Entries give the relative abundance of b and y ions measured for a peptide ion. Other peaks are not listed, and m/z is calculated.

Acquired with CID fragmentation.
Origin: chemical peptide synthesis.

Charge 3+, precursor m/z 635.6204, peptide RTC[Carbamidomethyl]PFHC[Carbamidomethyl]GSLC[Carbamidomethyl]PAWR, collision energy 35
181.103: 2 <y_2^2>
216.621: 2 <y_3^2>
258.123: 33 <b_4^2>
258.156: 33 <b_2>
265.148: 20 <y_4^2>
331.658: 7 <b_5^2>
345.163: 21 <y_5^2>
361.198: 40 <y_2>
400.187: 469 <b_6^2>
418.187: 200 <b_3>
432.235: 34 <y_3>
445.221: 15 <y_7^2>
473.732: 17 <y_8^2>
480.202: 462 <b_7^2>
508.713: 137 <b_8^2>
515.240: 44 <b_4>
529.288: 719 <y_4>
552.229: 304 <b_9^2>
553.747: 197 <y_9^2>
608.771: 347 <b_10^2>
622.277: 314 <y_10^2>
662.308: 691 <b_5>
689.319: 999 <y_5>
737.313: 20 <b_12^2>
744.337: 107 <y_12^2>
772.831: 99 <b_13^2>
799.367: 561 <b_6>
802.403: 310 <y_6>
824.352: 13 <y_13^2>
865.871: 99 <b_14^2>
874.876: 50 <y_14^2>
889.435: 216 <y_7>
946.456: 672 <y_8>
959.397: 14 <b_7>
1016.419: 19 <b_8>
1103.451: 4 <b_9>
1106.487: 409 <y_9>
1216.535: 21 <b_10>
1243.546: 23 <y_10>
1376.566: 3 <b_11>
1487.667: 3 <y_12>
1544.656: 1 <b_13>

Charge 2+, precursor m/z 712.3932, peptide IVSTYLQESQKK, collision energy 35
213.160: 24 <b_2>
275.208: 40 <y_2>
300.192: 25 <b_3>
374.203: 1 <y_6^2>
401.239: 5 <b_4>
403.266: 17 <y_3>
490.298: 142 <y_4>
512.277: 55 <y_8^2>
562.801: 144 <y_9^2>
564.303: 49 <b_5>
606.317: 999 <y_10^2>
619.341: 154 <y_5>
655.851: 254 <y_11^2>
677.387: 39 <b_6>
747.400: 199 <y_6>
805.445: 28 <b_7>
860.484: 352 <y_7>
934.488: 49 <b_8>
1021.520: 9 <b_9>
1023.547: 216 <y_8>
1124.595: 75 <y_9>
1149.579: 30 <b_10>
1211.627: 430 <y_10>
1277.674: 25 <b_11>
1310.695: 5 <y_11>

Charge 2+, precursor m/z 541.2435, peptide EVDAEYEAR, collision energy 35
175.119: 107 <y_1>
229.118: 147 <b_2>
246.156: 999 <y_2>
334.156: 8 <y_5^2>
344.145: 22 <b_3>
369.674: 250 <y_6^2>
375.199: 691 <y_3>
415.182: 36 <b_4>
427.188: 243 <y_7^2>
476.722: 15 <y_8^2>
538.262: 28 <y_4>
544.225: 1 <b_5>
667.305: 942 <y_5>
707.288: 31 <b_6>
738.342: 217 <y_6>
836.331: 43 <b_7>
853.369: 534 <y_7>
907.368: 18 <b_8>
952.437: 8 <y_8>

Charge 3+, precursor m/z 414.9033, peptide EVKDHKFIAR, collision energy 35
123.582: 1 <y_2^2>
175.119: 8 <y_1>
179.110: 1 <b_3^2>
180.124: 1 <y_3^2>
229.118: 3 <b_2>
246.156: 8 <y_2>
253.658: 5 <y_4^2>
305.153: 3 <b_5^2>
317.705: 73 <y_5^2>
357.213: 6 <b_3>
359.240: 40 <y_3>
369.201: 27 <b_6^2>
386.235: 999 <y_6^2>
442.735: 5 <b_7^2>
443.748: 20 <y_7^2>
472.240: 106 <b_4>
499.277: 6 <b_8^2>
506.309: 147 <y_4>
507.796: 76 <y_8^2>
534.795: 5 <b_9^2>
557.330: 7 <y_9^2>
609.299: 5 <b_5>
634.404: 9 <y_5>
737.394: 1 <b_6>
771.462: 1 <y_6>
884.462: 1 <b_7>
886.489: 1 <y_7>

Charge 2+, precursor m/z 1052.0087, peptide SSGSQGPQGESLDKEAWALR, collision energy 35
319.125: 5 <b_4>
359.240: 117 <y_3>
447.183: 21 <b_5>
504.205: 14 <b_6>
545.319: 195 <y_4>
594.822: 15 <y_10^2>
601.258: 14 <b_7>
616.357: 504 <y_5>
659.344: 23 <y_11^2>
687.854: 12 <y_12^2>
729.316: 82 <b_8>
744.334: 9 <b_15^2>
745.399: 363 <y_6>
751.884: 28 <y_13^2>
779.853: 13 <b_16^2>
786.338: 39 <b_9>
800.410: 346 <y_14^2>
828.921: 853 <y_15^2>
872.892: 7 <b_17^2>
873.494: 999 <y_7>
892.950: 51 <y_16^2>
908.411: 8 <b_18^2>
915.380: 110 <b_10>
936.466: 184 <y_17^2>
964.953: 559 <b_19^2>
964.977: 559 <y_18^2>
988.521: 435 <y_8>
1002.412: 57 <b_11>
1008.493: 94 <y_19^2>
1101.605: 177 <y_9>
1115.496: 56 <b_12>
1188.637: 838 <y_10>
1230.523: 303 <b_13>
1317.680: 203 <y_11>
1358.618: 32 <b_14>
1374.701: 605 <y_12>
1487.661: 164 <b_15>
1502.760: 33 <y_13>
1558.698: 121 <b_16>
1599.812: 229 <y_14>
1656.834: 263 <y_15>
1744.777: 82 <b_17>
1784.893: 5 <y_16>
1815.814: 37 <b_18>
1928.898: 76 <b_19>
1928.946: 76 <y_18>

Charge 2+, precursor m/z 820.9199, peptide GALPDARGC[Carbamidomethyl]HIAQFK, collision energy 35
242.150: 5 <b_3>
294.181: 111 <y_2>
339.203: 9 <b_4>
341.188: 8 <b_7^2>
422.240: 67 <y_3>
449.714: 2 <b_9^2>
452.229: 3 <y_7^2>
454.230: 57 <b_5>
480.740: 14 <y_8^2>
493.277: 319 <y_4>
518.243: 140 <b_10^2>
525.267: 22 <b_6>
558.790: 16 <y_9^2>
574.785: 236 <b_11^2>
594.309: 999 <y_10^2>
606.361: 140 <y_5>
610.304: 301 <b_12^2>
651.822: 23 <y_11^2>
674.333: 907 <b_13^2>
681.368: 84 <b_7>
700.349: 606 <y_12^2>
738.389: 29 <b_8>
743.420: 105 <y_6>
747.867: 854 <b_14^2>
756.891: 315 <y_13^2>
792.409: 71 <y_14^2>
898.420: 94 <b_9>
903.451: 18 <y_7>
960.472: 86 <y_8>
1035.479: 215 <b_10>
1116.573: 27 <y_9>
1148.563: 486 <b_11>
1187.610: 81 <y_10>
1219.600: 328 <b_12>
1302.637: 25 <y_11>
1347.659: 195 <b_13>
1399.690: 86 <y_12>
1494.727: 24 <b_14>
1512.774: 25 <y_13>

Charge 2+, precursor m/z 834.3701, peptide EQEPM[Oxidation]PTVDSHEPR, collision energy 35
258.108: 7 <b_2>
272.172: 259 <y_2>
387.151: 45 <b_3>
401.214: 61 <y_3>
420.204: 2 <y_7^2>
470.728: 11 <y_8^2>
484.204: 30 <b_4>
519.254: 57 <y_9^2>
538.273: 51 <y_4>
625.305: 344 <y_5>
631.239: 32 <b_5>
641.298: 999 <y_11^2>
705.820: 108 <y_12^2>
728.292: 16 <b_6>
740.332: 234 <y_6>
747.314: 3 <b_13^2>
769.849: 61 <y_13^2>
839.401: 17 <y_7>
928.408: 60 <b_8>
940.448: 41 <y_8>
1037.501: 834 <y_9>
1043.435: 94 <b_9>
1130.467: 12 <b_10>
1184.536: 52 <y_10>
1267.526: 65 <b_11>
1281.589: 430 <y_11>
1396.568: 225 <b_12>
1410.632: 71 <y_12>

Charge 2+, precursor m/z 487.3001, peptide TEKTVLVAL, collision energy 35
132.102: 1 <y_1>
203.139: 469 <y_2>
230.624: 2 <b_4^2>
231.098: 69 <b_2>
280.158: 1 <b_5^2>
302.207: 69 <y_3>
359.193: 29 <b_3>
372.255: 94 <y_7^2>
386.234: 160 <b_7^2>
415.292: 66 <y_4>
421.753: 964 <b_8^2>
436.776: 3 <y_8^2>
460.240: 18 <b_4>
514.360: 18 <y_5>
559.309: 75 <b_5>
615.408: 16 <y_6>
672.393: 213 <b_6>
743.503: 312 <y_7>
771.461: 999 <b_7>
842.498: 375 <b_8>
872.545: 3 <y_8>